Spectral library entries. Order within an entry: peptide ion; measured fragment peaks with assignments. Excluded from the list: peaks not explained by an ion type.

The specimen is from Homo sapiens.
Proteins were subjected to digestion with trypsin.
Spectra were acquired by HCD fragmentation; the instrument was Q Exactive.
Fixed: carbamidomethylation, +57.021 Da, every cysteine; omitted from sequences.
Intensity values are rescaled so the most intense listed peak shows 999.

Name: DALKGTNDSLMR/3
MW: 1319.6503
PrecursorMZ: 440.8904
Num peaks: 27
104.053 67 imm. M
158.093 57 y1-NH3
159.076 999 a2
173.129 95 int. SL-CO
175.119 371 y1
187.071 334 b2
201.123 62 int. SL
230.077 45 int. ND
242.186 93 int. LK
289.133 132 y2-NH3
306.159 712 y2
419.243 610 y3
502.252 55 y9-H2O²⁺
502.747 97 y9-NH3²⁺
506.276 550 y4
511.258 223 y9²⁺
567.801 64 y10²⁺
568.311 71 b6-H2O
586.315 45 b6
621.302 221 y5
700.368 57 b7
735.343 63 y6
815.389 87 b8
836.391 45 y7
875.402 95 y8-H2O
876.392 133 y8-NH3
893.414 435 y8
Certainty: 99%